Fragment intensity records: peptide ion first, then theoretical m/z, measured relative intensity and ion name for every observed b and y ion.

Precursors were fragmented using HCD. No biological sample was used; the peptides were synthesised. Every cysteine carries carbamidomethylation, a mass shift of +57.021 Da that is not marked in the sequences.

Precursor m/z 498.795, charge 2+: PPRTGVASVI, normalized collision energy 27
132.102 [35] <y1>
231.170 [26] <y2>
304.679 [5] <b6++>
318.202 [2] <y3>
340.198 [19] <b7++>
351.214 [2] <b3>
383.714 [100] <b8++>
433.248 [55] <b9++>
450.269 [2] <y9++>
509.283 [1] <b5>
608.352 [15] <b6>
679.389 [34] <b7>
766.421 [95] <b8>
802.478 [2] <y8>
865.489 [66] <b9>
899.531 [27] <y9>

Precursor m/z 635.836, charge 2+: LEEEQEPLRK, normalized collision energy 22
147.113 [12] <y1>
243.134 [47] <b2>
303.214 [9] <y2>
372.177 [16] <b3>
450.251 [9] <y7++>
501.219 [21] <b4>
513.351 [65] <y4>
514.772 [100] <y8++>
562.783 [14] <b9++>
579.293 [36] <y9++>
629.278 [13] <b5>
642.393 [29] <y5>
758.320 [27] <b6>
770.452 [37] <y6>
899.495 [23] <y7>
968.457 [5] <b8>
1028.537 [43] <y8>
1124.558 [13] <b9>

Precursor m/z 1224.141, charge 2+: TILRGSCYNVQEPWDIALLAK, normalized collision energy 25
628.439 [33] <y6>
1002.486 [67] <b17++>
1026.598 [33] <y9>
1421.684 [100] <b12>

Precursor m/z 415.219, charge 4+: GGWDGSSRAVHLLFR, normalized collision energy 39
115.050 [15] <b2>
175.119 [71] <y1>
322.187 [38] <y2>
343.211 [20] <y5++>
414.907 [7] <y11+++>
428.264 [9] <y7++>
435.271 [100] <y3>
453.249 [9] <y12+++>
506.314 [11] <y8++>
548.355 [91] <y4>
549.830 [4] <y9++>
593.346 [15] <y10++>
621.857 [29] <y11++>
679.370 [24] <y12++>
685.414 [29] <y5>
784.483 [5] <y6>
855.520 [9] <y7>

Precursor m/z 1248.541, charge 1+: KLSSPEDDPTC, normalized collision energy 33
179.048 [8] <y1>
242.186 [2] <b2>
280.096 [7] <y2>
329.218 [6] <b3>
377.149 [59] <y3>
416.250 [13] <b4>
492.176 [8] <y4>
513.303 [2] <b5>
607.203 [3] <y5>
642.346 [13] <b6>
757.373 [39] <b7>
833.298 [55] <y7>
872.400 [100] <b8>
920.330 [10] <y8>
969.452 [1] <b9>
1007.362 [3] <y9>
1070.500 [6] <b10>

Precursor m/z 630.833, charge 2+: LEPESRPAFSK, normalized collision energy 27
147.113 [2] <y1>
234.145 [2] <y2>
243.134 [12] <b2>
396.722 [1] <y7++>
509.769 [100] <y9++>
549.303 [2] <y5>
574.291 [5] <y10++>
792.436 [3] <y7>
1018.532 [24] <y9>
1027.521 [1] <b9>
1114.553 [1] <b10>